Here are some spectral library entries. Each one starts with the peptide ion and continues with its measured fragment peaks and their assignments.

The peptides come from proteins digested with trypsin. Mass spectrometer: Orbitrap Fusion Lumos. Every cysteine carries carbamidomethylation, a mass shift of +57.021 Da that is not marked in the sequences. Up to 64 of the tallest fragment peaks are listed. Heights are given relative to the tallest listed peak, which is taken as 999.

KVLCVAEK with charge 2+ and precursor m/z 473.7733
101.107 57 a1
102.054 55 immonium E
110.071 101
120.080 41
129.102 999 y1-H2O
130.086 184 y1-NH3
133.043 36 immonium C(cam)
136.076 94
137.116 46
147.113 289 y1
156.076 92
173.128 37
175.119 171
178.190 40
183.149 210
187.144 35
200.175 42 a2
210.159 39 b2-H2O
211.144 60 b2-NH3
215.138 48
228.170 69 b2
232.111 29 int. CV-CO
240.133 68
244.165 82
257.166 39
258.144 114 y2-H2O
260.105 65 int. CV
260.196 69
274.122 116 int. LC
276.155 92 y2
282.181 71
299.098 32
323.243 31 b3-H2O
331.142 87 int. CVA
341.254 34 b3
347.193 216 y3
359.689 33
373.190 243 int. VLC
444.225 83 int. LCVA
446.264 147 y4
455.281 31
456.185 73
456.268 77
460.183 35 int. CVAE
485.253 28
501.285 48 b4
573.265 45
581.303 47
582.208 130
600.353 49 b5
606.291 237 y5
643.397 28 a6
671.391 41 b6
672.380 38
719.374 873 y6
748.320 92
800.435 52 b7
801.430 56
818.443 489 y7
828.433 33
832.353 35
861.350 36
929.510 193
946.540 325 p
Confidence in the match: very high

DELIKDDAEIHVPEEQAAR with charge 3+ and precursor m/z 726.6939
110.071 328 immonium H
129.102 32
136.075 22
175.119 40 y1
209.139 29 int. HV-CO
217.082 45 a2
226.083 12
227.102 12 int. PE
230.081 37
237.134 25 int. HV
243.108 19
245.076 172 b2
246.155 12 y2
251.150 23 int. IH
350.219 13 int. IHV
356.145 12 int. PEE
358.160 121 b3
431.140 25 int. DDAE
445.252 34 y4
471.241 21 b4
484.201 14 int. PEEQ
544.221 17
555.237 12 int. PEEQA
559.235 54
575.298 14 y10++
628.344 12
644.325 22
654.310 18
672.319 129
681.285 23
703.332 31 y6
714.364 19 b6
780.351 13
782.372 14 y7-H2O
783.360 30 y7-NH3
785.403 45
800.388 999 y7
809.376 37
829.396 24 b7
898.496 11
899.454 204 y8
908.443 31
917.457 32
922.462 19
1011.452 12 b9-H2O
1029.471 89 b9
1036.516 132 y9
1064.510 16
1114.564 24 a10
1124.549 18 b10-H2O
1141.608 15
1142.558 135 b10
1146.577 49
1149.599 22 y10
1151.560 18
1251.612 34 a11
1279.614 123 b11
1349.683 16 y12
1378.683 13 b12
1579.729 37 y14
1690.817 32
1707.828 83 y15
1820.903 23 y16
2176.066 120
Confidence in the match: very high